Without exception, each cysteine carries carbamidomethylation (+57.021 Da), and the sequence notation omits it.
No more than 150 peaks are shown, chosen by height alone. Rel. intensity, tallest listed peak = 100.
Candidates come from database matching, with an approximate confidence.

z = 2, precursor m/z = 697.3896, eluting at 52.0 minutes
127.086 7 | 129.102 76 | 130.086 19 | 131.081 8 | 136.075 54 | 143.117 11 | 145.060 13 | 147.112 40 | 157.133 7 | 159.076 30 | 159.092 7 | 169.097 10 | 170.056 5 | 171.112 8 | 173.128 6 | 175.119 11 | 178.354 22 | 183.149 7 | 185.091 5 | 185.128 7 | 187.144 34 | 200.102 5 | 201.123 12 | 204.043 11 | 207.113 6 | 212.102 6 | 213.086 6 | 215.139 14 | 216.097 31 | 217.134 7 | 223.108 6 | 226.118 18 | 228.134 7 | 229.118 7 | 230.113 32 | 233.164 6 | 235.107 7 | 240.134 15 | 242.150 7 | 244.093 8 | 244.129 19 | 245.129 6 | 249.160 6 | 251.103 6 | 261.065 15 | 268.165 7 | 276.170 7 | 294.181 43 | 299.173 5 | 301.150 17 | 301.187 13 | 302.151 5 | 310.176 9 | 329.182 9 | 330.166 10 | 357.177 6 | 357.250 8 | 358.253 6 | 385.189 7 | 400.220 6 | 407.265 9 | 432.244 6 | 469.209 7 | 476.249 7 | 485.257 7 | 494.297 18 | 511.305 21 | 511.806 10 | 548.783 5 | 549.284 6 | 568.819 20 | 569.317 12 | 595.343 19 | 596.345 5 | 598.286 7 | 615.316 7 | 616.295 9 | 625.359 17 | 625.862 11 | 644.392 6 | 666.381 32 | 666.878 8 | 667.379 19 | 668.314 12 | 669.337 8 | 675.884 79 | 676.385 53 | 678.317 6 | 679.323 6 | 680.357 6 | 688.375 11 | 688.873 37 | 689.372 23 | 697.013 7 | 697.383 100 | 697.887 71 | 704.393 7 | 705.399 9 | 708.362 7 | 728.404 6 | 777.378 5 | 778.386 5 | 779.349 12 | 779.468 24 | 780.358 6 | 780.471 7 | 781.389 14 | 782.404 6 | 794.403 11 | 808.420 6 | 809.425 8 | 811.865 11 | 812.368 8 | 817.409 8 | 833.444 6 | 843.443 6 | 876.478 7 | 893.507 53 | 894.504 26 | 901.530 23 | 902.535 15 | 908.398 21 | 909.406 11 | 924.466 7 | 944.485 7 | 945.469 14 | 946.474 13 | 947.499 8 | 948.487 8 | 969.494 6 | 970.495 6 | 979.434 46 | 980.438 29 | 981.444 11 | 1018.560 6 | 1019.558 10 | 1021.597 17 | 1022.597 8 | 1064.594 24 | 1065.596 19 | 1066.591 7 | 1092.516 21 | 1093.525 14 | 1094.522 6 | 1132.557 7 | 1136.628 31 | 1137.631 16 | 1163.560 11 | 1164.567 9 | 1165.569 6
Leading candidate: [+43.0058]-TLDKNLATSLFK
Confidence in the match: strong
PTMs: carbamylation on the N-terminus; Molecular formula: C62H104N16O20; Bond coverage: 11 of 11; Order not shown by the fragments: none
Peak assignments:
y1-H2O 129.102
y1-NH3 130.086
b1 145.060
y1 147.112
b2-H2O 240.134
y2-H2O 276.170
y2 294.181
NLA internal 299.173
b7++ 400.220
y3 407.265
b9-H2O++ 485.257
y4 494.297
y9++ 511.305
y9++ isotope 511.806
y10++ 568.819
y10++ isotope 569.317
y5 595.343
y5 isotope 596.345
b5-NH3 598.286
y11++ 625.359
y11++ isotope 625.862
y6 666.381
y6 isotope 667.379
prec-H2O++ 688.375
prec-NH3++ 688.873
prec-NH3++ isotope 689.372
prec++ 697.383
prec++ isotope 697.887
y7 779.468
y7 isotope 780.471
b7-NH3 782.404
y8-NH3 876.478
y8 893.507
y8 isotope 894.504
b9-H2O 969.494
b9-H2O isotope 970.495
y9 1021.597
y9 isotope 1022.597
y10 1136.628
y10 isotope 1137.631

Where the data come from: The sample was obtained from Arabidopsis thaliana. Conditions of this sample: material: whole seedlings; time: 11 days old. Digestion was done with trypsin. Note that the data were acquired on Orbitrap Fusion Lumos with HCD fragmentation.